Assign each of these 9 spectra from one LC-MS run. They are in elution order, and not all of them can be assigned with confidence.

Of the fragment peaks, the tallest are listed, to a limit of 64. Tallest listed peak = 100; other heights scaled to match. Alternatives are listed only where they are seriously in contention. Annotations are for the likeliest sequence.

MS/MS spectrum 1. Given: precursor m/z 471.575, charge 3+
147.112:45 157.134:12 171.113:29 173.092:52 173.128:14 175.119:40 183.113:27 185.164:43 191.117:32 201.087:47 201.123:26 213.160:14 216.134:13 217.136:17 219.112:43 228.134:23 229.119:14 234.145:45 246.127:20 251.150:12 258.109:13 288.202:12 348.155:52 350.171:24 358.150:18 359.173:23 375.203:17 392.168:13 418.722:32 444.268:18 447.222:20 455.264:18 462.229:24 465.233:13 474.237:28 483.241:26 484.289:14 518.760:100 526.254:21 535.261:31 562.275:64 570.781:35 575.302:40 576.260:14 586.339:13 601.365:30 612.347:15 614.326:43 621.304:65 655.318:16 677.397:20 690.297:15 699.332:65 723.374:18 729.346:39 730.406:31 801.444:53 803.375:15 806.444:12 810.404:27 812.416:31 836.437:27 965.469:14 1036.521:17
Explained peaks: y1 +R at 175.12, y3 +GC[Carbamidomethyl] at 392.17, y5 +GL at 562.28, y6 +H at 699.33, y6++ at 350.17, y7 +L at 812.42, y9++ +EQ at 535.26, y10++ +A at 570.78, y11++ +T at 621.30, b2 +GI at 171.11, y8-NH3++ at 462.23, y9-H2O++ at 526.25, p-H2O+++ at 465.23, int GLG at 228.13
Possible sequences:
- GITAEQLHGLGC[Carbamidomethyl]R at M+1 [0.99]
Cleavages seen: 8 of 12
Source protein: Queuine tRNA-ribosyltransferase catalytic subunit 1 (Qtrt1, A0A8C2L9L8)

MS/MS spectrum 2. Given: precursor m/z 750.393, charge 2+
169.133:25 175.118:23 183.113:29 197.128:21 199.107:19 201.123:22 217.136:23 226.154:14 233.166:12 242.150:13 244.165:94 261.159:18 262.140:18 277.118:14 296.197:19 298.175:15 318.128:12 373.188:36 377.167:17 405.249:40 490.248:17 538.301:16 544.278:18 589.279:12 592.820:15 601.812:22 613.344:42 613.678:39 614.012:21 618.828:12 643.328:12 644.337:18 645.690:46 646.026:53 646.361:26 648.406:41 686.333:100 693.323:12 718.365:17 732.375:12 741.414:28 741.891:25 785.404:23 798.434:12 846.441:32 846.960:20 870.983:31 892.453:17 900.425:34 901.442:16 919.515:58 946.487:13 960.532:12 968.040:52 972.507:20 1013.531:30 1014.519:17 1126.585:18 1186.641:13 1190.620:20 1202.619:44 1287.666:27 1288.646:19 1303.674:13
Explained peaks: y5 at 589.28, y6 +P at 686.33, y7 +V at 785.40, y8 +D at 900.43, y10 +LL at 1126.59, b3 +IMQ at 373.19, y11-H2O++ at 618.83, a2 at 217.14
Possible sequences:
- IMQLLDVPPSEEK at M+1 [0.99]
Cleavages seen: 5 of 12
Source protein: Phenylalanine--tRNA ligase beta subunit (Farsb, A0A9J7F7M2)

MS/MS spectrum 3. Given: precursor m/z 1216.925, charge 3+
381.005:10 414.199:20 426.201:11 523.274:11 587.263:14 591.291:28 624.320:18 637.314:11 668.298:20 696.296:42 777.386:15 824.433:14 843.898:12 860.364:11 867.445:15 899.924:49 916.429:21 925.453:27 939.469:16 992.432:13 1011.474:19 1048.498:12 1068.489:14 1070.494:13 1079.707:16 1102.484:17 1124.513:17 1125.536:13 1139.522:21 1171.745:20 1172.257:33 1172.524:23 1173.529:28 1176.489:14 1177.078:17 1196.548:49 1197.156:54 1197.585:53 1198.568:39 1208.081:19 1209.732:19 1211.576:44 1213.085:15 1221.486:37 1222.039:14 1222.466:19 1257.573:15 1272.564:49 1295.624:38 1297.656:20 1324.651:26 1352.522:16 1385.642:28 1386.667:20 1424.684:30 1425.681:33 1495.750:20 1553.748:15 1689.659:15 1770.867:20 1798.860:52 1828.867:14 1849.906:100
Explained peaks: y5 at 591.29, y7 +YI at 867.45, y10 +SQE at 1211.58, y11 +L at 1324.65, y16 at 1849.91, y16++ at 925.45, b12 at 1102.48, b13 +A at 1173.53, b13++ at 587.26, b14 +V at 1272.56, b15 +L at 1385.64, b19 at 1798.86, b19++ at 899.92, b16-H2O at 1424.68, b16-NH3 at 1425.68, b17-H2O at 1553.75, b20-H2O++ at 939.47, b22-H2O++ at 1068.49, a19 at 1770.87, int LGEN at 414.20
Possible sequences:
- ARETGGAEGTGDAVLGENIPEEGLLSQEYISEVEK at M+1 [0.90]
Cleavages seen: 9 of 34

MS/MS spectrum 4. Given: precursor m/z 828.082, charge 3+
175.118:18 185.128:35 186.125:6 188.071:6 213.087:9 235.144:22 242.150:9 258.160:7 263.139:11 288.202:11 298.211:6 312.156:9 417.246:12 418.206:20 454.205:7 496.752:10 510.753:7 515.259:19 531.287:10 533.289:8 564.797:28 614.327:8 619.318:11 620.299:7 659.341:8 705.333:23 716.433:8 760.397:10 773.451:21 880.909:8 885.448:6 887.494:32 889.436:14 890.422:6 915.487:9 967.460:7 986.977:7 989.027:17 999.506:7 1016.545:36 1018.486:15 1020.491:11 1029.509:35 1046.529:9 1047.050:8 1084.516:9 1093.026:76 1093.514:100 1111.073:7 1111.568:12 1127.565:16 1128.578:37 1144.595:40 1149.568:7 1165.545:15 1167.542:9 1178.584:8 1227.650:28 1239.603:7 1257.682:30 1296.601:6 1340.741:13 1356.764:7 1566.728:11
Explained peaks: y1 +R at 175.12, y4 +GGE at 418.21, y5 +I at 531.29, y6 +Q at 659.34, y7 +T at 760.40, y8 +E at 889.44, y9 +E at 1018.49, y10 +F at 1165.55, y13 +C[Carbamidomethyl]QL at 1566.73, y15++ +GH at 880.91, y17++ +VL at 986.98, y19++ +PD at 1093.03, y20++ +I at 1149.57, b2 +AL at 185.13, b3 +I at 298.21, y19-NH3++ at 1084.52, b17-H2O++ at 967.46, int PDV at 312.16, int PDVLGH at 619.32
Possible sequences:
- ALIPDVLGHC[Carbamidomethyl]QLFEETQIGGER [0.99]
Cleavages seen: 13 of 21
Specificity: one end was not made by the enzyme

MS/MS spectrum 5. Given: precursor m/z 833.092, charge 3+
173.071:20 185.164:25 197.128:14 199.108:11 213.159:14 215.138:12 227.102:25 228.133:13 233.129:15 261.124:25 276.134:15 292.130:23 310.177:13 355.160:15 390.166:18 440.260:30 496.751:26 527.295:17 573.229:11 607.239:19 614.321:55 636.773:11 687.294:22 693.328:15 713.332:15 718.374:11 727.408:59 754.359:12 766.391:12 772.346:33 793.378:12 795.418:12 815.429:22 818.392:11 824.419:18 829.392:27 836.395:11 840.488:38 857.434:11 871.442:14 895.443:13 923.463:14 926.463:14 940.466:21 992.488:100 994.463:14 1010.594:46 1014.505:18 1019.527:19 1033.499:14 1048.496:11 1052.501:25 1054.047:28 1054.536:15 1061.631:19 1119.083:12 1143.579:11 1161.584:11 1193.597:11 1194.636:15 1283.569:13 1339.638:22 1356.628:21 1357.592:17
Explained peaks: y4 at 440.26, y5 +S at 527.30, y6 +S at 614.32, y7 +L at 727.41, y8 +L at 840.49, y10 +GL at 1010.59, y19++ at 1054.05, b2 +YP at 261.12, b3 +E at 390.17, b10++ at 636.77, b11++ +T at 687.29, b13++ +IG at 772.35, b21++ at 1161.58, y17-NH3++ at 923.46, a2 at 233.13
Possible sequences:
- YPEPFWEAHDTIGLLLSSPPAR at M+1 [0.99]
Cleavages seen: 12 of 21

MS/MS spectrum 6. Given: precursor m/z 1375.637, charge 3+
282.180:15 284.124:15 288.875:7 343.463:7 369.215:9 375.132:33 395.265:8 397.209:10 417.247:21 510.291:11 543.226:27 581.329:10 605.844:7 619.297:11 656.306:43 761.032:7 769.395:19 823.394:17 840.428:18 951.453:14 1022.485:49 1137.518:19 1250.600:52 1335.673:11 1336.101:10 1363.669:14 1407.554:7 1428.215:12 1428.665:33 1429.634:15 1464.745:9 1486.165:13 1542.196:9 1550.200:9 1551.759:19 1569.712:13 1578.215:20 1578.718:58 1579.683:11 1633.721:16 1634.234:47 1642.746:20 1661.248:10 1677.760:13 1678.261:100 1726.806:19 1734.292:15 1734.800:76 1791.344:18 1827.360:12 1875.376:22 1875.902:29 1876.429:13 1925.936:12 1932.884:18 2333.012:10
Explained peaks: y3 +LER at 417.25, y5 +SD at 619.30, y7 +GF at 823.39, y8 +Q at 951.45, y9 +A at 1022.49, y10 +D at 1137.52, y11 +L at 1250.60, y12 +L at 1363.67, y13 +T at 1464.75, y14 +S at 1551.76, y18 at 1925.94, y28++ at 1550.20, y29++ +G at 1578.72, y30++ +Q at 1642.75, y31++ +A at 1678.26, y32++ +L at 1734.80, y33++ +I at 1791.34, y35++ +PA at 1875.38, y36++ +D at 1932.88, b3 +MQD at 375.13, b5 +PA at 543.23, b6 +I at 656.31, b7 +L at 769.40, b8 +A at 840.43, y29-H2O++ at 1569.71, y30-H2O++ at 1633.72, y30-NH3++ at 1634.23, b27-H2O++ at 1428.67, b30-H2O++ at 1578.22, int PAI at 282.18, int DPA at 284.12, int PAIL at 395.27, int DPAI at 397.21
Possible sequences:
- MQDPAILAQGQ[Deamidated]DGEC[Carbamidomethyl]EGLFHSSSISTLLDAQGFSDLER at M+1 [0.65]
- MQDPAILAQ[Deamidated]GQDGEC[Carbamidomethyl]EGLFHSSSISTLLDAQGFSDLER at M+1 [0.25]

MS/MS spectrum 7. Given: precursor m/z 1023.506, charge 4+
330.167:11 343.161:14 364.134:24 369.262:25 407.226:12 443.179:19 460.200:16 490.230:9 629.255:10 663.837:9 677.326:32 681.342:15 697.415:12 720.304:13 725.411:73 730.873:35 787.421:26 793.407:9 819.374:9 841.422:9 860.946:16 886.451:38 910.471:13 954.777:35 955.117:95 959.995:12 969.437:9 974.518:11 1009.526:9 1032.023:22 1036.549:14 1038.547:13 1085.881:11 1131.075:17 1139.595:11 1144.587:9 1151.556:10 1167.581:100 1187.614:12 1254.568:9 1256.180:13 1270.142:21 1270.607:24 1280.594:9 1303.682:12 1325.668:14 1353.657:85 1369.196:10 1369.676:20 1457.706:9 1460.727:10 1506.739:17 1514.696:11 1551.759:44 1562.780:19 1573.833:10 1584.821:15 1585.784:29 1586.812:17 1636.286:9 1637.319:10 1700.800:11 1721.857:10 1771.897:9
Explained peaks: y3 +TDE at 364.13, y6 +QDL at 720.30, y7 +V at 819.37, y23++ at 1270.14, y25++ +PT at 1369.20, b3 +RVL at 369.26, b6 +PC[Carbamidomethyl]V at 725.41, b9 +PSE at 1038.55, b10 +E at 1167.58, b11 +W at 1353.66, b11++ at 677.33, b13 +PT at 1551.76, b20++ at 1144.59, b28++ at 1562.78, a6 at 697.42, a11 at 1325.67, int TEV at 330.17, int VQD at 343.16, int PSEE at 443.18, int FVQD at 490.23, int PSEEW at 629.26
Possible sequences:
- RVLPC[Carbamidomethyl]VPSEEWPTPPTLQEAGLSHTEVLFVQDLTDE at M+1 [0.85]
- something unlisted [0.15]
Cleavages seen: 11 of 35

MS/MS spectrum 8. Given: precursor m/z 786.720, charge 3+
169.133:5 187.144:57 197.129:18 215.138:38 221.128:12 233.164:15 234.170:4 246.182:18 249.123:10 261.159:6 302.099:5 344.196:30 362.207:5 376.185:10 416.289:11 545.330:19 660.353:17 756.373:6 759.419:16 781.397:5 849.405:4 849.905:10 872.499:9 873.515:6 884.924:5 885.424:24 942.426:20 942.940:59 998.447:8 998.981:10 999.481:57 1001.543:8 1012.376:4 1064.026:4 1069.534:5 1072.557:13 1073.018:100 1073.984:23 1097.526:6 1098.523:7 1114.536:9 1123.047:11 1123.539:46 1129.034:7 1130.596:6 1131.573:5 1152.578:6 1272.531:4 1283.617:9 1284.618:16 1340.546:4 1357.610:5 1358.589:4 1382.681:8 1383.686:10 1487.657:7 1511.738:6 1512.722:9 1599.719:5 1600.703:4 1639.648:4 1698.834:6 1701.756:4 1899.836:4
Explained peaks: y2 +VK at 246.18, y4 +GL at 416.29, y5 +E at 545.33, y6 +D at 660.35, y7 +V at 759.42, y8 +L at 872.50, y9 +E at 1001.54, y10 +E at 1130.60, y13 +E[Cation:Na]VM at 1511.74, y13++ at 756.37, y14++ +W at 849.41, y15++ +A at 884.92, y16++ +D at 942.43, y17++ +L at 998.98, y19++ +TF at 1123.05, b2 +IT at 215.14, b3 +F at 362.21, b8 at 998.45, b9 +V at 1097.53, b11 +ME at 1357.61, b13 +EL at 1599.72, b14 +V at 1698.83, y19-NH3++ at 1114.54, b2-H2O at 197.13, b3-H2O at 344.20, a2 at 187.14, a9 at 1069.53, int DEG at 302.10, int FLD at 376.19, b9 iso1 at 1098.52
Possible sequences:
- ITFLDAWEVMEELVDEGLVK, carrying a sodium ion in place of a proton (+21.982 Da) at an undetermined site [0.90]
Source protein: Aldose reductase-related protein 2 (AKR1B8, O08782)

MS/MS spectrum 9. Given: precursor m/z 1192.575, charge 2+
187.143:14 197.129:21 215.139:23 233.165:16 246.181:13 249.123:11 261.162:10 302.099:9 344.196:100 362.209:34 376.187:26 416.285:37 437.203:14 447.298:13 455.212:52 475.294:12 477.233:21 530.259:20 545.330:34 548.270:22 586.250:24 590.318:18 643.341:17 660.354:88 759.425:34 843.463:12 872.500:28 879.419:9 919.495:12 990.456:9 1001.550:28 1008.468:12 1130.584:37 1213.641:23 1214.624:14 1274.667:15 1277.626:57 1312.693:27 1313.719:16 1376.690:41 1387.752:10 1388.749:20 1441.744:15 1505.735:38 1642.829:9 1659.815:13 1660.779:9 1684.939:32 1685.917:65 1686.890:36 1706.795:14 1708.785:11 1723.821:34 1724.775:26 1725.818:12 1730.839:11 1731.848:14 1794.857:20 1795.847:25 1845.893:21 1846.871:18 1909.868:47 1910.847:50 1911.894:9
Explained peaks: y2 +VK at 246.18, y4 +GL at 416.29, y5 +E at 545.33, y6 +D at 660.35, y7 +V at 759.43, y8 +L at 872.50, y9 +E at 1001.55, y10 +E at 1130.58, y11 +M[Oxidation] at 1277.63, y12 +V at 1376.69, y13 +E at 1505.74, y14 +W[Dioxidation] at 1723.82, y15 +A at 1794.86, y16 +D at 1909.87, b2 +IT at 215.14, b3 +F at 362.21, b4 +L at 475.29, b5 +D at 590.32, b7 +AW[Dioxidation] at 879.42, b8 +E at 1008.47, b14 at 1724.78, y12-CH4SO at 1312.69, y13-CH4SO at 1441.74, y14-CH4SO at 1659.82, y15-CH4SO at 1730.84, b2-H2O at 197.13, b3-H2O at 344.20, b6-H2O at 643.34, b8-H2O at 990.46, b14-H2O at 1706.80, a2 at 187.14, a4 at 447.30, int TF at 249.12, int DEG at 302.10, int FLD at 376.19, int TFLD at 477.23, y15-CH4SO iso1 at 1731.85, y15 iso1 at 1795.85
Possible sequences:
- ITFLDAW[Dioxidation]EVM[Oxidation]EELVDEGLVK [0.90]
Cleavages seen: 16 of 19
Source protein: Aldose reductase-related protein 2 (AKR1B8, O08782)

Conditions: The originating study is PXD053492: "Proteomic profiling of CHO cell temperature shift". Organism(s): Cricetulus griseus. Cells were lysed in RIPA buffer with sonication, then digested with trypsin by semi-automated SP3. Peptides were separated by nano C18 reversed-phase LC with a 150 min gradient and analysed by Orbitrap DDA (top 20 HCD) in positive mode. Experimental condition: strain: CHO-K1 (monoclonal antibody producing); material: cells; medium: SFM-II; treatment: 37 °C (no shift). The protein sample was treated with trypsin for digestion. The instrument in this experiment was Orbitrap Eclipse; ions were fragmented by HCD.